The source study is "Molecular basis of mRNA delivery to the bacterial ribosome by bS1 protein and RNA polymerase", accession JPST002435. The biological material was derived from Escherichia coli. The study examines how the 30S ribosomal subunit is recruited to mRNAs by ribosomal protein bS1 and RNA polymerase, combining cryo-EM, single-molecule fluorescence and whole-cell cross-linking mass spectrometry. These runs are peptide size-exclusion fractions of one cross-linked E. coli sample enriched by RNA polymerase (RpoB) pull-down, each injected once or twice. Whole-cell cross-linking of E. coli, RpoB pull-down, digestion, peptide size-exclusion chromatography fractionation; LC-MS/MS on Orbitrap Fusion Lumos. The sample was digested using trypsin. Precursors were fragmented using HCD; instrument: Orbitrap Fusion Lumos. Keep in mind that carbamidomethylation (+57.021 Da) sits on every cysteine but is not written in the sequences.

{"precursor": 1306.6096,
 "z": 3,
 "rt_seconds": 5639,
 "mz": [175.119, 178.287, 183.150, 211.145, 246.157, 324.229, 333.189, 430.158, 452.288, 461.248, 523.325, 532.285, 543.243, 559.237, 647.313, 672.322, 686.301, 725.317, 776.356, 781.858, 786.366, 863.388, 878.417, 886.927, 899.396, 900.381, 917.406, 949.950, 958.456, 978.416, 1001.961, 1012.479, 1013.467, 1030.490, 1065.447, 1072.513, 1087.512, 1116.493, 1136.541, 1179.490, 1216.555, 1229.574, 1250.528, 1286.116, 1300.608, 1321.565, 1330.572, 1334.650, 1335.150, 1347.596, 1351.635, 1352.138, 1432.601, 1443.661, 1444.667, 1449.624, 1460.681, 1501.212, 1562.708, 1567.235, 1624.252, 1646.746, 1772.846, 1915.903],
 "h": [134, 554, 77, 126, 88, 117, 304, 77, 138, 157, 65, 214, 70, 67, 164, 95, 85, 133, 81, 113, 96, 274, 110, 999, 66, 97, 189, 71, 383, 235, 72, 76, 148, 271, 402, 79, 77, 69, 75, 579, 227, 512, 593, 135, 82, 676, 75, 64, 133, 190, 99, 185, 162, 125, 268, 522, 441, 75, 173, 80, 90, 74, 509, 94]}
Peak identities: 175.119 is y1, 183.150 is internal PL-CO, 211.145 is internal PL, 246.157 is y2, 324.229 is internal PLL, 333.189 is y3, 430.158 is internal GEQD, 452.288 is internal PLLQ, 461.248 is y4, 523.325 is internal PLLQA, 532.285 is y5, 559.237 is b5, 647.313 is y6, 672.322 is b6, 725.317 is y14 2+, 776.356 is y7, 781.858 is y15 2+, 786.366 is b7, 863.388 is y8, 878.417 is y17-NH3 2+, 886.927 is y17 2+, 899.396 is b8-H2O, 900.381 is b8-NH3, 917.406 is b8, 949.950 is y18-NH3 2+, 958.456 is y18 2+, 978.416 is y9, 1012.479 is b9-H2O, 1013.467 is b9-NH3, 1030.490 is b9, 1065.447 is y10, 1072.513 is y20 2+, 1087.512 is b10, 1136.541 is y21 2+, 1179.490 is y11, 1216.555 is b11, 1229.574 is y23 2+, 1250.528 is y12, 1286.116 is y24 2+, 1300.608 is precursor-H2O 3+, 1321.565 is y13, 1330.572 is b12-NH3, 1347.596 is b12, 1351.635 is y25 2+, 1352.138 is y25 2+ M+1, 1432.601 is y14-NH3, 1443.661 is b13-NH3, 1444.667 is y27 2+, 1449.624 is y14, 1460.681 is b13, 1501.212 is y28 2+, 1562.708 is y15, 1646.746 is b15, 1772.846 is y17, 1915.903 is y18
Peptide call: LSNDELNMLGEMIGEQDIE(+14.02)PLLQAANSDSEDAQSAR [good]
Backbone bonds with an ion: 28 of 35
Protein: RNA polymerase-associated protein RapA (rapA, P60241)
Position in protein: 365-400
Species: Escherichia coli